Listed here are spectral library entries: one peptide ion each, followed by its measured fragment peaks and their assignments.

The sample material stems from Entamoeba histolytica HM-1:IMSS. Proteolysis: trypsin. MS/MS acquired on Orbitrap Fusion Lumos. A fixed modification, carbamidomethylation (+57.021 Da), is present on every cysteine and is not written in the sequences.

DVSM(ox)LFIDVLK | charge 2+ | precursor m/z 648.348
136.039 <7.2>
142.086 <5.5>
143.081 <3.9>
147.113 <21.8> = y1
153.066 <5.9>
154.050 <18.7>
169.097 <3.9>
171.076 <7.3>
173.128 <3.7>
187.108 <100.0> = a2
199.181 <4.4>
200.038 <7.1>
213.160 <3.2> = VL internal
215.103 <24.1> = b2
217.064 <6.5> = SM(ox)-H2O internal
218.048 <4.0>
233.131 <3.2> = M(ox)L-CO internal
233.165 <3.3> = LF-CO internal
235.075 <25.9> = SM(ox) internal
242.186 <3.0> = y2-H2O
252.134 <2.9>
260.197 <15.9> = y2
261.127 <2.7> = M(ox)L internal
261.160 <6.5> = LF internal
262.669 <3.2>
284.124 <9.8> = b3-H2O
284.197 <2.7>
302.135 <7.8> = b3
311.195 <17.0>
322.107 <3.3>
328.187 <7.8> = IDV internal
344.128 <4.2>
348.159 <12.0> = SM(ox)L internal
350.102 <24.4>
359.265 <9.9> = y3
367.738 <2.5>
376.186 <10.0> = FID internal
431.160 <10.5> = b4-H2O
441.271 <2.5> = IDVL internal
447.261 <4.8>
449.170 <21.3> = b4
465.788 <3.4>
474.292 <19.4> = y4
475.255 <8.4> = FIDV internal
489.272 <5.7> = y8-NH3++
495.228 <4.5> = SM(ox)LF internal
509.302 <11.5>
534.259 <2.7> = a5
560.346 <3.8>
562.253 <4.2> = b5
587.376 <19.4> = y5
588.333 <6.7>
616.350 <3.3> = precursor-CH4SO++
621.383 <33.6>
723.334 <3.7>
734.448 <55.4> = y6
758.406 <2.9> = b7-CH4SO
822.405 <3.8> = b7
847.531 <60.2> = y7
930.564 <6.8> = y8-CH4SO
946.615 <2.5>
994.562 <6.1> = y8
1017.596 <22.5> = y9-CH4SO
1081.595 <16.2> = y9
ID confidence: very high, 99%

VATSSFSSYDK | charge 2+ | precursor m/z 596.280
129.102 <49.6> = y1-H2O
130.086 <26.2> = y1-NH3
136.076 <38.6> = immonium Y
143.082 <6.7>
143.118 <100.0> = a2
147.113 <48.4> = y1
161.092 <13.2> = TS-CO internal
171.076 <59.6> = TS-H2O internal
171.113 <91.1> = b2
173.092 <9.7> = AT internal
175.119 <8.3>
180.102 <19.6>
189.087 <12.5> = TS internal
197.129 <5.5>
201.124 <5.4>
204.135 <5.9>
207.113 <6.4>
240.098 <5.6>
244.213 <32.4>
254.150 <6.5> = b3-H2O
258.109 <6.6>
260.197 <6.3>
262.140 <24.1> = y2
272.161 <8.5> = b3
300.203 <16.0>
304.130 <7.3>
341.182 <7.4> = b4-H2O
357.067 <6.2>
390.166 <6.1>
391.163 <5.5>
408.182 <14.9>
425.203 <17.6> = y3
480.210 <6.7>
493.216 <11.8>
512.236 <26.7> = y4
518.294 <6.4>
537.741 <26.6> = y10-H2O++
543.208 <7.4>
587.274 <5.9> = precursor-H2O++
599.268 <45.2> = y5
649.352 <10.6>
682.360 <5.2>
732.390 <10.8>
746.336 <34.1> = y6
751.293 <5.5>
769.297 <10.5>
783.404 <8.0>
787.398 <5.5>
833.367 <57.1> = y7
866.444 <9.5>
892.430 <6.9>
902.390 <6.9> = y8-H2O
914.349 <5.2>
920.399 <55.0> = y8
930.440 <5.8>
932.364 <7.7>
985.433 <6.1>
1003.445 <10.8> = y9-H2O
1007.447 <8.6>
1021.446 <89.9> = y9
1031.432 <13.9>
1074.475 <17.1> = y10-H2O
1092.483 <42.3> = y10
1094.476 <10.4>
ID confidence: very high, 99%

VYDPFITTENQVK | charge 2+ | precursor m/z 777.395
157.134 <3.5>
173.128 <2.8>
175.119 <3.4>
183.113 <5.1>
185.092 <11.5> = DP-CO internal
196.061 <2.8>
213.087 <13.5> = DP internal
215.139 <3.1> = IT internal
217.134 <43.7>
231.113 <2.6>
233.165 <7.4> = FI-CO internal
235.144 <64.3> = a2
243.109 <4.8> = NQ internal
244.213 <23.2>
245.128 <55.8> = b2-H2O
246.181 <6.8> = y2
251.103 <2.8> = YD-CO internal
261.160 <3.1> = FI internal
263.139 <21.1> = b2
274.122 <5.3>
279.097 <12.7> = YD internal
300.203 <13.8>
338.659 <3.5>
357.212 <3.1> = y3-NH3
358.213 <17.8> = PFI internal
360.155 <30.3> = b3-H2O
374.240 <4.2> = y3
378.166 <22.6> = b3
404.145 <3.7>
418.676 <3.9>
441.250 <3.9>
443.711 <3.6>
445.244 <3.2>
459.261 <4.7> = PFIT internal
471.257 <3.6> = y4-NH3
473.199 <2.9> = TENQ internal
473.240 <5.5> = DPFI internal
480.213 <3.3>
488.283 <16.1> = y4
489.217 <2.8>
574.240 <5.8>
588.816 <15.8> = y10++
617.325 <11.8> = y5
622.287 <5.6> = b5
673.314 <4.5>
676.311 <16.3>
689.352 <3.1> = PFITTE internal
718.372 <26.6> = y6
735.369 <3.5> = b6
786.386 <2.9>
801.411 <3.3> = y7-H2O
802.397 <6.3> = y7-NH3
819.420 <100.0> = y7
915.487 <3.4>
931.450 <5.0>
932.505 <56.2> = y8
1030.526 <3.4>
1079.572 <27.0> = y9
1159.605 <6.3> = y10-NH3
1176.625 <60.1> = y10
1192.510 <4.0>
1256.501 <3.0>
1274.636 <2.7> = y11-NH3
1291.653 <21.6> = y11
ID confidence: very high, 99%

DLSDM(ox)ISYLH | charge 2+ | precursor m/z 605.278
129.102 <7.9>
130.086 <3.3>
136.076 <8.0> = immonium Y
141.102 <3.4>
147.113 <4.4>
156.077 <41.5> = y1
156.101 <2.2>
157.061 <1.5>
159.091 <1.8>
173.128 <3.9>
175.071 <2.1> = SD-CO internal
175.119 <2.0>
182.045 <1.9>
183.113 <5.1>
197.129 <3.6>
200.139 <1.7>
201.123 <100.0> = a2
203.066 <2.4> = SD internal
215.139 <7.3>
229.118 <17.3> = b2
233.131 <2.1> = M(ox)I-CO internal
243.133 <1.7>
244.213 <11.4>
249.160 <2.3>
251.103 <2.7> = SY internal
251.150 <2.0> = y2-H2O
261.127 <1.8> = M(ox)I internal
263.070 <4.6> = DM(ox) internal
269.161 <13.4> = y2
300.203 <5.6>
316.150 <3.1> = b3
328.113 <3.1>
332.091 <2.7> = SDM(ox)-H2O internal
346.176 <1.9> = ISY-H2O internal
350.102 <8.7> = SDM(ox) internal
358.193 <2.5> = y6-CH4SO++
364.188 <1.9> = ISY internal
390.191 <2.1> = y6++
415.705 <1.8>
431.178 <1.9> = b4
432.224 <7.1> = y3
445.175 <1.7>
450.219 <2.1>
459.223 <5.7>
463.186 <2.4> = LSDM(ox) internal
501.248 <1.7> = y4-H2O
519.256 <19.1> = y4
550.218 <1.5> = a5
578.212 <1.7> = b5
582.185 <2.5>
632.339 <9.7> = y5
673.375 <1.5>
695.267 <2.3>
715.378 <3.8> = y6-CH4SO
758.371 <3.5>
762.365 <2.0>
779.374 <6.8> = y6
830.404 <4.4> = y7-CH4SO
894.400 <5.4> = y7
899.429 <1.7>
917.434 <10.6> = y8-CH4SO
963.417 <2.3> = y8-H2O
981.434 <14.6> = y8
1010.504 <2.9>
ID confidence: very high, 99%

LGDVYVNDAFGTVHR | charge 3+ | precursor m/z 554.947
159.076 <3.6> = GT internal
171.113 <30.8> = b2
173.056 <3.4> = GD internal
175.119 <36.8> = y1
187.108 <26.0> = DV-CO internal
191.118 <3.9>
202.083 <5.1> = ND-CO internal
213.050 <4.0>
214.119 <7.0> = VN internal
214.155 <6.8>
215.103 <9.2> = DV internal
221.129 <3.4>
230.077 <18.7> = ND internal
235.144 <52.2> = VY-CO internal
244.130 <7.7>
244.213 <8.8>
263.139 <35.0> = VY internal
272.124 <29.1> = GDV internal
276.156 <3.7> = y5-H2O++
285.161 <6.4> = y5++
286.140 <74.8> = b3
295.152 <5.4> = y2-NH3
301.114 <11.6> = NDA internal
312.178 <15.5> = y2
329.145 <10.7> = VND internal
349.691 <3.6> = y6-H2O++
357.214 <30.2> = a4
358.696 <8.2> = y6++
362.207 <4.2> = VYV internal
377.181 <8.9> = YVN internal
378.166 <8.8> = DVY internal
383.157 <3.9>
385.208 <13.0> = b4
394.215 <4.1> = y7++
400.184 <5.5> = VNDA internal
404.180 <3.5>
407.193 <4.9>
411.247 <16.0> = y3
435.188 <13.3> = GDVY internal
449.204 <4.8>
451.726 <3.7> = y8++
492.210 <8.2> = YVND internal
508.750 <10.2> = y9++
512.292 <15.8> = y4
520.277 <6.5> = a5
548.274 <10.5> = b5
558.283 <9.3> = y10++
569.315 <98.7> = y5
631.302 <4.3> = y11-NH3++
639.814 <6.6> = y11++
647.342 <5.3> = b6
698.370 <4.4> = y6-H2O
699.360 <4.7> = y6-NH3
716.383 <84.6> = y6
787.420 <42.5> = y7
876.410 <5.4> = b8
902.446 <35.8> = y8
998.489 <3.6> = y9-H2O
999.467 <9.3> = y9-NH3
1016.489 <100.0> = y9
1098.530 <3.9> = y10-NH3
1115.557 <43.6> = y10
1261.603 <4.0> = y11-NH3
1278.618 <10.8> = y11
ID confidence: very high, 99%